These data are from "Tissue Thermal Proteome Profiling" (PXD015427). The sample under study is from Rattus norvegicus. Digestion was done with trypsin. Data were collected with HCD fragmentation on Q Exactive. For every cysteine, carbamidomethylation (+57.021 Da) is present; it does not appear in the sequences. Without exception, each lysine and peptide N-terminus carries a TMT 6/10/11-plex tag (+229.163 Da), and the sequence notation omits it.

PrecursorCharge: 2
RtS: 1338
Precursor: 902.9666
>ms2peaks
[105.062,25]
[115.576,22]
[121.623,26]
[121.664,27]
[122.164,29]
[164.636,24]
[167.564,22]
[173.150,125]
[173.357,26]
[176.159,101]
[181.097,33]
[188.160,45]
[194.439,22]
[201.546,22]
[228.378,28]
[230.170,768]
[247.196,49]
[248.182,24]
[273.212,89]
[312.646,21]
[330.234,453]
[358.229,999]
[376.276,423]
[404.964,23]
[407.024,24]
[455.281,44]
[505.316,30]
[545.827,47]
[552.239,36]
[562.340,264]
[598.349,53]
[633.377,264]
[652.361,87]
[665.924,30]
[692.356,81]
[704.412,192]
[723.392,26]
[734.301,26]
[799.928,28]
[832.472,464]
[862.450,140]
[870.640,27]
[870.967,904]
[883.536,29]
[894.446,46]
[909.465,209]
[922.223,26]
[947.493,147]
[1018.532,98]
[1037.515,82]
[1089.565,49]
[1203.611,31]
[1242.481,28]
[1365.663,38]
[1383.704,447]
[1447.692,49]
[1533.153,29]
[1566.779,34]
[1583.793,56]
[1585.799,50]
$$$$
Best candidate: QPM(ox)NAADGAAAGEK
Estimated probability: 0.99
Mods: oxidation on M3 | Molecular formula: C69[13C]8H127N19[15N]2O26S | Calculated monoisotopic mass: 1803.9191 Da | Precursor error: -0.2 ppm | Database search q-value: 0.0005 | Source protein: Amino acid transporter heavy chain SLC3A2 (Slc3a2, Q794F9) | Observed mass: 1803.919 Da
Fragment matches: b1 (358.229), p-CH4SO²⁺ (870.967), intact tag (230.170), y7 (832.472), a1 (330.234), y13-CH4SO (1383.704), y1 (376.276), y3 (562.340), y4 (633.377), b7-CH4SO (909.465), y5 (704.412), y8 (947.493), y9 (1018.532), b4-CH4SO (652.361), b9-CH4SO (1037.515), y10 (1089.565), y13 (1447.692), p-NH3²⁺ (894.446), b2 (455.281), b13-CH4SO (1365.663), y11 (1203.611), y2 (505.316), b5-CH4SO (723.392)